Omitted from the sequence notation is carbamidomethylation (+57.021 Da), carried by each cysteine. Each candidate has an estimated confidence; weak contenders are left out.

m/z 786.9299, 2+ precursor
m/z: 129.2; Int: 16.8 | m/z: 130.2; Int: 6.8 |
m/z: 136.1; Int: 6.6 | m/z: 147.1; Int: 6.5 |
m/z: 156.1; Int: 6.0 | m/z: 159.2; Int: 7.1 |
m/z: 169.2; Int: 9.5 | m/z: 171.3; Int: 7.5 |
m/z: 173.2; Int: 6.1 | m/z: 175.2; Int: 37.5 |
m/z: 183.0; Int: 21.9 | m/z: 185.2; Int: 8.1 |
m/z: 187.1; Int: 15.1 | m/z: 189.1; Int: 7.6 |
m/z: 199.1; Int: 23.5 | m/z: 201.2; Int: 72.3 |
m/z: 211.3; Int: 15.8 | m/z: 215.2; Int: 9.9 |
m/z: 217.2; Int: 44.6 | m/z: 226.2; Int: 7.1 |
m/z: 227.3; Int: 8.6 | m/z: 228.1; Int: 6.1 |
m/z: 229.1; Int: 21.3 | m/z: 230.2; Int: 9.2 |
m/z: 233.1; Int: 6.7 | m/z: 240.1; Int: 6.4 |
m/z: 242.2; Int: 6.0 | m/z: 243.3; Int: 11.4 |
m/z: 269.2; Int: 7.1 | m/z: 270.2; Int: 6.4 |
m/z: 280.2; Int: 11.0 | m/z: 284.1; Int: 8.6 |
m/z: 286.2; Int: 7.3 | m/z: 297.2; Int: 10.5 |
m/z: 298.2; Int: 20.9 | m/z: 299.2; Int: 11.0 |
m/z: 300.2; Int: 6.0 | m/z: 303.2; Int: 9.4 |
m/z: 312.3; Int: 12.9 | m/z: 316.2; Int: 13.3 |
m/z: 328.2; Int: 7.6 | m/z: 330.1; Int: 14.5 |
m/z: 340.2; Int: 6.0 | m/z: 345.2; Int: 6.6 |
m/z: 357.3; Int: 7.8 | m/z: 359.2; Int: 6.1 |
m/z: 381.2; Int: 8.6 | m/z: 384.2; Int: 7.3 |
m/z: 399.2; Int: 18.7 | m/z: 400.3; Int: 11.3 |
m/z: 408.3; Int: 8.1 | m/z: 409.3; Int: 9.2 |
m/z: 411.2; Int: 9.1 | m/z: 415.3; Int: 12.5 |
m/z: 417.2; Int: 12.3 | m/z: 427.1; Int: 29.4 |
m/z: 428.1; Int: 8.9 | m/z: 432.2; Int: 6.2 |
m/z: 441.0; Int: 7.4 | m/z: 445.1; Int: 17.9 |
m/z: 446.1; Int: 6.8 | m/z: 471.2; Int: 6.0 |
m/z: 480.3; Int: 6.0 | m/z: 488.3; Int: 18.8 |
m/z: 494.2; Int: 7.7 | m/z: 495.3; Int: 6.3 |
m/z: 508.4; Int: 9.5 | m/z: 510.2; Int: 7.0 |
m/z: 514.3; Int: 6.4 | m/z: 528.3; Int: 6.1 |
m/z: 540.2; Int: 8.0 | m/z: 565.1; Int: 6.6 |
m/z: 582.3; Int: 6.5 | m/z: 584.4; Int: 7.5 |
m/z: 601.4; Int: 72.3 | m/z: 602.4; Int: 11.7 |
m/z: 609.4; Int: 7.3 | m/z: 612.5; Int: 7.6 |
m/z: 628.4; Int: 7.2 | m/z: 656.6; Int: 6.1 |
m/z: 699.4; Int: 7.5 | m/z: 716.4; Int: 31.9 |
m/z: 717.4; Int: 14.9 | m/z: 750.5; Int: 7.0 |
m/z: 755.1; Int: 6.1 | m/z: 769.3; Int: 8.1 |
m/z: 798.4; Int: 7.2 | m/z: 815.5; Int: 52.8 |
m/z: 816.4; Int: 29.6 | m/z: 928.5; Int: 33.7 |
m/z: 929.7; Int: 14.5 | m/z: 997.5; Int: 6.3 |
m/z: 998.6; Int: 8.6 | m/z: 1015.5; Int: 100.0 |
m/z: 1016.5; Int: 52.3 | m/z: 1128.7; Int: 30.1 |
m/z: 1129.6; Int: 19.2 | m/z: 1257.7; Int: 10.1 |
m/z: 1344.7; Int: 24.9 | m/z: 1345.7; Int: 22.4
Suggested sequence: EVSEISIVDIANKR (99%)
Theoretical neutral mass: 1571.8519 Da
Precursor error: -4.2 ppm
Explained intensity: 61%
Bond coverage: 12 of 13
Taxon: Homo sapiens
Order taken from the database: E1-V2
Ions assigned: y1 (175.2), a2 (201.2), b2 (229.1), y2-NH3 (286.2), b3-H2O (298.2), y2 (303.2), b3 (316.2), y3-H2O (399.2), y7^2 (408.3), y3 (417.2), b4-H2O (427.1), b4-H2O+i (428.1), b4 (445.1), b4+i (446.1), y4-NH3 (471.2), y4 (488.3), y9^2 (508.4), b5-H2O (540.2), y5-NH3 (584.4), y5 (601.4), y5+i (602.4), y6-NH3 (699.4), y6 (716.4), y6+i (717.4), y7-NH3 (798.4), y7 (815.5), y7+i (816.4), y8 (928.5), y8+i (929.7), y9-H2O (997.5), y9-NH3 (998.6), y9 (1015.5), y9+i (1016.5), y10 (1128.7), y10+i (1129.6), y11 (1257.7), y12 (1344.7), y12+i (1345.7)

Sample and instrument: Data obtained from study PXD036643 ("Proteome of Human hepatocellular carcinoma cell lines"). organism=Homo sapiens. Experimental condition: run type: fraction series; strain: HCCLM3; material: cultured cells; health: hepatocellular carcinoma; medium: DMEM with 10% fetal bovine serum; extract: whole-cell lysate tryptic peptides, high-pH reversed-phase fractionated; fraction: 4. Cleavage enzyme: trypsin. Data were collected with HCD fragmentation on Q Exactive HF. MS2 resolution: low (0.5 m/z tolerance).